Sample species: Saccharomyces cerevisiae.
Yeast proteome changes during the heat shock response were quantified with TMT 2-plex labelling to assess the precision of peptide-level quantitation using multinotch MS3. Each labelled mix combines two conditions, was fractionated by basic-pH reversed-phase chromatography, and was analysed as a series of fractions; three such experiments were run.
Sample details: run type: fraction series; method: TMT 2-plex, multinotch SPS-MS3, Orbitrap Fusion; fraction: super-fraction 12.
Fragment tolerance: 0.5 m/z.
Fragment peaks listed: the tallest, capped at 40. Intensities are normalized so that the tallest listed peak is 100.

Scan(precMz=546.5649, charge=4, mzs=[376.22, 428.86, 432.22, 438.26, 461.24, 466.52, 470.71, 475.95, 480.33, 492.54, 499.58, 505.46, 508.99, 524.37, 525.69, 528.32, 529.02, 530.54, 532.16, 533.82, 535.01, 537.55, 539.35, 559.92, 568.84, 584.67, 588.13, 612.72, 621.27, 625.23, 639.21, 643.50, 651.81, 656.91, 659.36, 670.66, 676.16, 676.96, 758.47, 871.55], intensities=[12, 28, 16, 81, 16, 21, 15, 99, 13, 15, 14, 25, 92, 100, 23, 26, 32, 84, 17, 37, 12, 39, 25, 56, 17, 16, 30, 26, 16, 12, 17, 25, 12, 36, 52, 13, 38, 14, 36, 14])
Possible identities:
* [+229.1629]-TM[+15.9949]K[+229.1629]PDQHLVINISGR (99%)
PTMs: a TMT 6/10/11-plex tag on the N-terminus, oxidation on M2 and a TMT 6/10/11-plex tag on K3
Formula: C89[13C]8H165N25[15N]2O27S
Monoisotopic mass: 2182.2298 Da
Precursor mass error: +0.3 ppm
Cleavages seen: 6 of 14
Protein: Tryptophan synthase (TRP5, P00931)
Location: 662-676
Organism: Saccharomyces cerevisiae
Neutral mass: 2182.230 Da
Residues the ladder does not order: T1-D5, Q6-H7, I10-N11, I12-G14
Peaks accounted for:
- 432.22: y4
- 659.36: y6
- 758.47: y7
- 871.55: y8
- 568.84: y10²⁺
- 524.37: b5²⁺
- 656.91: b7²⁺
- 438.26: b7³⁺
- 475.95: b8³⁺
- 508.99: b9³⁺
- 670.66: b14³⁺
- 528.32: y5-H2O